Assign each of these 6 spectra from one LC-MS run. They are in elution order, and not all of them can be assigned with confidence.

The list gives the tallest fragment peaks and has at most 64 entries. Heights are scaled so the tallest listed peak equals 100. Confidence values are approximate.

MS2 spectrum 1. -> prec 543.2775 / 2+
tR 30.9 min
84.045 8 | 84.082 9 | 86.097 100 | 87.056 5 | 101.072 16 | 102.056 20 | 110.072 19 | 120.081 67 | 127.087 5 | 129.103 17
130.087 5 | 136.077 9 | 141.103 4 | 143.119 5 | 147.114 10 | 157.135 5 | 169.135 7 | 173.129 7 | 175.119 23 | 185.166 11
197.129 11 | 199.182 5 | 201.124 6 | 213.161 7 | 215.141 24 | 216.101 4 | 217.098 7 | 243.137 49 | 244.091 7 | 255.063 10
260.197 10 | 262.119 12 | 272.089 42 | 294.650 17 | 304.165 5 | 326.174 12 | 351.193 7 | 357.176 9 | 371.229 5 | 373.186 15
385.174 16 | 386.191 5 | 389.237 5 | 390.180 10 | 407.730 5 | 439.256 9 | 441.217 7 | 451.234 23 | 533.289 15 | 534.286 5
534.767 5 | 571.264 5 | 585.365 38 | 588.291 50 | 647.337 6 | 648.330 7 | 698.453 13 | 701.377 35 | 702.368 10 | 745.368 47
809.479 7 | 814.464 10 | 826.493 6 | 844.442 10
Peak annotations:
mz,ion
175.119,y1
304.165,y2
451.234,y3
588.291,y4
294.650,y4(2+)
701.377,y5
351.193,y5(2+)
814.464,y6
407.730,y6(2+)
272.089,b2
385.174,b3
571.264,y4-NH3
255.063,b2-NH3
244.091,a2
357.176,a3
534.767,prec-NH3(2+)
215.141,internal EL-CO
243.137,internal EL
84.045,imm(E-H2O)
86.097,imm(L/I)
87.056,imm(N)
102.056,imm(E)
110.072,imm(H)
120.081,imm(F)
Best hit: [+27.9949]-NELLHFER
How sure: 0.85

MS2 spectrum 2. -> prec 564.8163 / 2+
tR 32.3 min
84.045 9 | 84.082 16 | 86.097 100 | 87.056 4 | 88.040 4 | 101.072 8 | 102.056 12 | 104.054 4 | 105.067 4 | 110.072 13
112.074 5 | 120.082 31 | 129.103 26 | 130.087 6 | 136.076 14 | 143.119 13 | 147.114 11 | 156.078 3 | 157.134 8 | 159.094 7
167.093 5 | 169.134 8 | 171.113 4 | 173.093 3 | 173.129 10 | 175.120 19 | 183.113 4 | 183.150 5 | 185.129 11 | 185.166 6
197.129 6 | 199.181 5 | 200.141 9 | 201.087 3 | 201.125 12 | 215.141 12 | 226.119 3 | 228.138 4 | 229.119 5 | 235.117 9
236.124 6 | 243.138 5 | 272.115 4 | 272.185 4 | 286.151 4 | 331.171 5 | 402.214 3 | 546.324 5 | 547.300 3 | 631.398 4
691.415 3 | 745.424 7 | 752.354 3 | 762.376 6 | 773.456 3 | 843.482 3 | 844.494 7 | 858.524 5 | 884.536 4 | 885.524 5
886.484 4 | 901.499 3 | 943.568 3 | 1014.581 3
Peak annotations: no ion series assigned
Best hit: no reliable match

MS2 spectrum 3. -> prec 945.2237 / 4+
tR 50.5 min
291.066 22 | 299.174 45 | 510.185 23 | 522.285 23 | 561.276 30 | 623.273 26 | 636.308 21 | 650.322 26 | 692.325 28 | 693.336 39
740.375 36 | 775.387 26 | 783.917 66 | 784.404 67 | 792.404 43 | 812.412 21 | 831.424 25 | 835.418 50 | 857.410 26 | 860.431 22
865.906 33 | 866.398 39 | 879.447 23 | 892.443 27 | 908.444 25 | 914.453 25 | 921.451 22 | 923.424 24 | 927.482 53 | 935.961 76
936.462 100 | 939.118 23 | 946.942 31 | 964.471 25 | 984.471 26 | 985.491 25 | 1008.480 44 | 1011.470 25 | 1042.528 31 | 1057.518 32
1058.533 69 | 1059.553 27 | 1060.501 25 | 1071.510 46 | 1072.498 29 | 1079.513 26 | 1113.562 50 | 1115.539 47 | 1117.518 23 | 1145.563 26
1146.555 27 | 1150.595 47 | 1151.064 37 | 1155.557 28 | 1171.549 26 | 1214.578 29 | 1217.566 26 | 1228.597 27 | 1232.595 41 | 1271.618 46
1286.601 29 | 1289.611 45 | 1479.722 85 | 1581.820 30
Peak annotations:
mz,ion
812.412,y6
984.471,y8
1071.510,y9
1271.618,y11
636.308,y11(2+)
1057.518,y19(2+)
1228.597,y23(2+)
693.336,b7
792.404,b8
964.471,b10
1079.513,b11
775.387,b16(2+)
561.276,b6-H2O
Best hit: HVGDLGNVTADKDGVADVSIEDSVISLSGDH[+57.0215]C[+57.0215]IIGR
How sure: 0.35

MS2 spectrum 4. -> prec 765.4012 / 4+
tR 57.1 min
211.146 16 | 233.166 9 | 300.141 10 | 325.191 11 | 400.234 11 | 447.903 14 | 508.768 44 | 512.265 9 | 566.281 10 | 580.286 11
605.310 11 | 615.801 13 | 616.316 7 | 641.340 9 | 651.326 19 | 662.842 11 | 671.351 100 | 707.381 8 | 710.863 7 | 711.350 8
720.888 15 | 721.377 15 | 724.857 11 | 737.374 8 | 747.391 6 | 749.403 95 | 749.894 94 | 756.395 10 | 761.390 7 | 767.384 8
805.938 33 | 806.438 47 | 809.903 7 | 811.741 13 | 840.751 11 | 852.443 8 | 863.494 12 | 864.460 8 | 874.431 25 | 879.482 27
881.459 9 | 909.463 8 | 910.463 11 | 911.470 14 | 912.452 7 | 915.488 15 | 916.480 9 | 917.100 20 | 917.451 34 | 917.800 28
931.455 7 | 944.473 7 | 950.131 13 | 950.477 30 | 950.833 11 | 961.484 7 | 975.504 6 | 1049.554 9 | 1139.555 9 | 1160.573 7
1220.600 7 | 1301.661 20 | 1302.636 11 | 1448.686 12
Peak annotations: no ion series assigned
Best hit: unidentified

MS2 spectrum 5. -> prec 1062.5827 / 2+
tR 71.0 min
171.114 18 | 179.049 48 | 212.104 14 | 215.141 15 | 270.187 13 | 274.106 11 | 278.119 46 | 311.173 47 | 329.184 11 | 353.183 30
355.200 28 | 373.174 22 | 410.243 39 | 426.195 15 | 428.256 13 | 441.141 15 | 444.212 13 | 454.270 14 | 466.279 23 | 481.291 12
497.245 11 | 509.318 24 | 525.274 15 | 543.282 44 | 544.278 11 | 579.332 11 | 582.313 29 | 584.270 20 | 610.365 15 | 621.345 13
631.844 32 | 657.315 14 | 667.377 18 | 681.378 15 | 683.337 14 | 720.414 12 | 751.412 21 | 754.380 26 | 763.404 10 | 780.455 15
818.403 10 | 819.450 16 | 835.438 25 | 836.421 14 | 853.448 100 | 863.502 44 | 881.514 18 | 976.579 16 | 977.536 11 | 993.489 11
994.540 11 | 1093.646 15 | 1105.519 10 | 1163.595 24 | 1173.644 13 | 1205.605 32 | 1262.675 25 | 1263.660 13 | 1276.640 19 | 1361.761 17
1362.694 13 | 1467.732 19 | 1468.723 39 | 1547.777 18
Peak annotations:
mz,ion
179.049,y1
278.119,y2
763.404,y7
171.114,b2
270.187,b3
428.256,b5
543.282,b6
754.380,b8
853.448,b9
1163.595,b12
1262.675,b13
1361.761,b14
410.243,b5-H2O
525.274,b6-H2O
835.438,b9-H2O
836.421,b9-NH3
274.106,internal SAD
311.173,internal PNV
329.184,internal AVSA
373.174,internal VSAD
621.345,internal PNVPNV
Best hit: VAVSADPNVPNVVVTGLTLVC[+57.0215]
How sure: 0.99

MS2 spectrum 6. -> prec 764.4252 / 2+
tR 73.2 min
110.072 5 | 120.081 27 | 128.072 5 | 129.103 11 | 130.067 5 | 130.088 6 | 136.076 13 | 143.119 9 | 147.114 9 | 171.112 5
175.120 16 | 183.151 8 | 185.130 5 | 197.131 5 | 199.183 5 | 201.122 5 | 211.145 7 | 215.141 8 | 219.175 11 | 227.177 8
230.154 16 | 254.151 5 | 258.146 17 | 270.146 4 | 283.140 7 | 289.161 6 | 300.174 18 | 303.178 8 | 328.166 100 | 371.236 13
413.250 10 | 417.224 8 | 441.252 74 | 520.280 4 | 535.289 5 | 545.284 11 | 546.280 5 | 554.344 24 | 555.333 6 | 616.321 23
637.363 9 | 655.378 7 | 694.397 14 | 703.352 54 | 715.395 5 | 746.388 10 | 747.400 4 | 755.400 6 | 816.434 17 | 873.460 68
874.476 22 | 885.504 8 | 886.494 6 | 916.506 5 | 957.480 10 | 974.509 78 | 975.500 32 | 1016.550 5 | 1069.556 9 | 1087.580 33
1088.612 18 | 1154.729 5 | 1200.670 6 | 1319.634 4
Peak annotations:
mz,ion
175.120,y1
289.161,y2
417.224,y3
545.284,y4
616.321,y5
703.352,y6
816.434,y7
873.460,y8
974.509,y9
1087.580,y10
1200.670,y11
328.166,b2
441.252,b3
554.344,b4
655.378,b5
957.480,y9-NH3
535.289,y10-H2O(2+)
637.363,b5-H2O
694.397,b6-H2O
300.174,a2
413.250,a3
143.119,internal GI-CO
171.112,internal GI
197.131,internal LT-H2O
199.183,internal LL-CO
215.141,internal LT
227.177,internal LL
258.146,internal GIS
Best hit: [+27.9949]-WLLLTGISAQQNR
How sure: 0.90

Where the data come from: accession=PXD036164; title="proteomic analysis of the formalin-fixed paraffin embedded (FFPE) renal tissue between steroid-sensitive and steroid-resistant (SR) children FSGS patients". Organism: Homo sapiens. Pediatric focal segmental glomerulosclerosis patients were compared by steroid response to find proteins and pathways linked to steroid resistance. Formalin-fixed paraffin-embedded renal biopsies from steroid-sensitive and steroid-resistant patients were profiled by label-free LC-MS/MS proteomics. Experimental condition: material: kidney biopsy, formalin-fixed paraffin-embedded; clinical group: focal segmental glomerulosclerosis (children). The protease here was trypsin. The measurements used Q Exactive HF as the mass spectrometer and HCD for fragmentation.